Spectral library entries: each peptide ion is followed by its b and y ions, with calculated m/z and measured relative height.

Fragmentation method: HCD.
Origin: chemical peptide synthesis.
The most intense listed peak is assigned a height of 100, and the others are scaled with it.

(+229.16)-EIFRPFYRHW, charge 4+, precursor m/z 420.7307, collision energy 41
205.097	10	y1
342.156	10	y2
359.213	100	b1
388.237	21	b4 2+
446.922	7	b8 3+
472.297	63	b2
498.257	10	y3
510.297	11	b6 2+
531.275	4	y7 2+
591.829	8	b7 2+
604.809	5	y8 2+
619.365	22	b3
661.351	13	y9 2+
669.880	6	b8 2+
808.389	13	y5
905.442	13	y6

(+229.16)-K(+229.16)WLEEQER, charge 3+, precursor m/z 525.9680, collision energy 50
175.119	100	y1
294.218	34	b1 2+
304.162	9	y2
387.257	38	b2 2+
432.220	27	y3
443.799	24	b3 2+
508.321	25	b4 2+
561.263	23	y4
572.842	6	b5 2+
587.428	10	b1
690.305	14	y5
773.507	2	b2
803.389	13	y6
989.469	14	y7
1015.634	3	b4

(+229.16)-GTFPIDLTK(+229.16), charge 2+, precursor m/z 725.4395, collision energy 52
287.192	76	b1
376.276	33	y1
388.239	100	b2
477.323	20	y2
535.308	41	b3
590.407	12	y3
632.361	3	b4
705.434	4	y4
745.445	2	b5
818.518	1	y5
860.472	8	b6
915.571	2	y6

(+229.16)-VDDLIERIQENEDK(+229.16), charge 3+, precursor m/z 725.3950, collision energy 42
329.239	27	b1
376.276	100	y1
444.266	42	b2
491.303	19	y2
535.806	9	b7 2+
559.292	93	b3
592.348	1	b8 2+
620.345	8	y3
630.841	8	y8 2+
656.377	2	b9 2+
672.377	50	b4
695.362	2	y9 2+
720.898	3	b10 2+
734.388	14	y4
751.904	2	y10 2+
777.920	2	b11 2+
785.461	26	b5
808.446	14	y11 2+
842.441	3	b12 2+
863.431	9	y5
865.960	7	y12 2+
899.955	9	b13 2+
914.503	12	b6
923.473	4	y13 2+
991.489	7	y6
1104.573	6	y7

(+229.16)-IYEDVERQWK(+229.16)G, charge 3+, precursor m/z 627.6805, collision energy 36
343.254	43	b1
433.297	34	y2
452.272	27	y5 2+
506.318	16	b2
566.327	100	y7 2+
567.803	19	b7 2+
619.377	38	y3
623.841	17	y8 2+
631.833	5	b8 2+
635.360	14	b3
688.362	3	y9 2+
747.435	21	y4
750.387	89	b4
769.894	17	y10 2+
849.456	18	b5
978.498	10	b6

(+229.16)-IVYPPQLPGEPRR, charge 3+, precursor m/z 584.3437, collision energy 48
175.119	35	y1
214.640	9	y3 2+
343.254	50	b1
356.198	10	y6 2+
428.273	10	y3
442.323	96	b2
525.296	2	y9 2+
605.386	100	b3
614.337	2	y5
702.439	1	b4
711.390	8	y6
824.474	1	y7
1049.585	1	y9

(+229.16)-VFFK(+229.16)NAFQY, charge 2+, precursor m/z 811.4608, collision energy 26
310.140	3	y2
329.239	18	b1
457.208	1	y3
476.307	7	b2
490.820	7	b4 2+
547.842	9	b5 2+
583.360	19	b6 2+
623.375	5	b3
647.345	1	y8 2+
656.895	47	b7 2+
720.924	100	b8 2+
980.633	3	b4
999.546	7	y6
1094.676	2	b5
1146.615	8	y7
1165.713	4	b6
1293.683	26	y8
1312.782	7	b7

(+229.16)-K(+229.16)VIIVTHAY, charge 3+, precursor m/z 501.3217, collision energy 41
182.081	15	y1
253.118	4	y2
294.218	5	b1 2+
343.752	23	b2 2+
390.177	2	y3
400.294	90	b3 2+
456.836	100	b4 2+
506.370	66	b5 2+
556.894	23	b6 2+
587.428	5	b1
686.497	6	b2
799.581	11	b3
912.665	10	b4
1011.733	5	b5
1112.781	1	b6

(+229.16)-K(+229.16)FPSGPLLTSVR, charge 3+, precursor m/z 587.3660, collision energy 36
175.119	82	y1
274.187	6	y2
294.218	58	b1 2+
361.219	7	y3
367.752	73	b2 2+
393.248	2	y7 2+
416.278	6	b3 2+
459.794	32	b4 2+
462.267	16	y4
488.305	57	b5 2+
513.801	6	y10 2+
536.831	14	b6 2+
575.351	20	y5
593.373	100	b7 2+
649.915	55	b8 2+
688.435	11	y6
700.439	26	b9 2+
734.497	12	b2
743.955	16	b10 2+
785.488	29	y7
793.490	16	b11 2+
842.509	32	y8
918.581	4	b4
929.541	29	y9
975.603	5	b5
1026.594	83	y10
1173.663	32	y11
1185.740	3	b7

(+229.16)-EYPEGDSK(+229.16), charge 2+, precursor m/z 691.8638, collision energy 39
359.213	100	b1
376.276	14	y1
431.229	8	y6 2+
463.308	86	y2
522.276	63	b2
578.335	7	y3
635.356	33	y4
748.371	12	b4
764.399	7	y5
861.452	75	y6
920.420	35	b6
1007.452	4	b7
1024.515	23	y7

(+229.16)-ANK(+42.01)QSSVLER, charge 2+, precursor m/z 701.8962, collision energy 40
175.119	100	y1
301.207	32	b1
304.162	9	y2
400.727	9	b5 2+
415.250	21	b2
417.246	10	y3
444.243	1	b6 2+
516.314	7	y4
585.356	29	b3
603.346	7	y5
690.378	14	y6
713.414	22	b4
800.446	17	b5
818.437	7	y7
887.478	26	b6
986.547	12	b7
988.542	7	y8
1099.631	6	b8
1102.585	13	y9

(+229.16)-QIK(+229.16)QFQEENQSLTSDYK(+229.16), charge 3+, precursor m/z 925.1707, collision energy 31
358.229	17	b1
376.276	83	y1
414.789	12	b3 2+
471.313	17	b2
478.818	17	b4 2+
539.339	88	y2
552.352	17	b5 2+
616.382	33	b6 2+
654.366	21	y3
680.903	42	b7 2+
741.398	54	y4
745.424	58	b8 2+
802.446	67	b9 2+
842.446	100	y5
866.475	88	b10 2+
909.991	83	b11 2+
955.530	46	y6
966.533	62	b12 2+
1017.057	42	b13 2+
1042.562	67	y7
1103.698	12	b5
1118.087	71	b15 2+
1152.100	17	y15 2+
1170.620	12	y8
1208.642	17	y16 2+
1231.756	17	b6
1284.663	12	y9
1413.706	17	y10

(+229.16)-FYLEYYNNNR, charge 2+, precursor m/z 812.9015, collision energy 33
175.119	40	y1
289.162	11	y2
377.239	100	b1
403.205	8	y3
517.248	11	y4
540.302	65	b2
653.386	47	b3
680.311	19	y5
782.429	98	b4
843.374	60	y6
945.492	55	b5
1108.555	24	b6
1222.598	10	b7
1248.564	45	y9
1336.641	5	b8